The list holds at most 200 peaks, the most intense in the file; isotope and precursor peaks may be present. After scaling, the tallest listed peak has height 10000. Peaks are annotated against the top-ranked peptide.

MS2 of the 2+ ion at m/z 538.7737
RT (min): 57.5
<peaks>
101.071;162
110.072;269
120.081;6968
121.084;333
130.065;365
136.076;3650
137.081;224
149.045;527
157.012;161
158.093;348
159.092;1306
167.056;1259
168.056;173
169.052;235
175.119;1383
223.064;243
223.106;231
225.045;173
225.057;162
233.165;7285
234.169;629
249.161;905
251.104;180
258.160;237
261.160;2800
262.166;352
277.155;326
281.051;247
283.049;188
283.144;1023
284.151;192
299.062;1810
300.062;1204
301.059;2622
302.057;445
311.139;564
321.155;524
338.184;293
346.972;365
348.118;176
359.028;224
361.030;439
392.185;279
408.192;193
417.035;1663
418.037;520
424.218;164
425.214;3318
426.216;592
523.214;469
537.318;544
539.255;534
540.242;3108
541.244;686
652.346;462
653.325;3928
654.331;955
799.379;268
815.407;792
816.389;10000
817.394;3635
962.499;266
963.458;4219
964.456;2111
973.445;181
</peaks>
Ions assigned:
| m/z | ion |
|---|---|
| 120.081 | immonium F |
| 121.084 | immonium F iso1 |
| 136.076 | immonium Y |
| 137.081 | immonium Y iso1 |
| 158.093 | y1-NH3 |
| 175.119 | y1 |
| 223.106 | SY-CO internal |
| 233.165 | a2 |
| 234.169 | a2 iso1 |
| 249.161 | YI-CO internal |
| 251.104 | SY internal |
| 261.160 | b2 |
| 262.166 | b2 iso1 |
| 277.155 | YI internal |
| 283.144 | FY-CO internal |
| 311.139 | FY internal |
| 321.155 | y2-NH3 |
| 338.184 | y2 |
| 392.185 | YIN(deam) internal |
| 408.192 | y3-NH3 |
| 425.214 | y3 |
| 426.216 | y3 iso1 |
| 523.214 | y4-NH3 |
| 653.325 | y5 |
| 654.331 | y5 iso1 |
| 816.389 | y6 |
| 817.394 | y6 iso1 |
| 963.458 | y7 |
| 964.456 | y7 iso1 |
Sequence: IFYIN(deam)SYR
How sure: high
Modifications: deamidation on N5 | Molecular formula: C52H73N11O14 | Mass error: -0.9 ppm | Intensity explained: 72% | Species: Plasmodium falciparum | Neutral mass: 1075.533 Da

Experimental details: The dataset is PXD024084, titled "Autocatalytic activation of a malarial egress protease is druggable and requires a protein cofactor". Organism: Plasmodium falciparum 3D7. Schizont lysates were immunoprecipitated with anti-HA magnetic beads, separated by SDS-PAGE, and Coomassie bands were excised and digested in-gel with trypsin. Nano-LC on a C18 EasySpray column, DDA on an Orbitrap Fusion Lumos. Sample conditions: material: schizonts (in human erythrocytes); extract: anti-HA immunoprecipitate, SDS-PAGE gel band; fraction: gel band J. The digestion used trypsin. These are HCD spectra acquired on Orbitrap Fusion Lumos.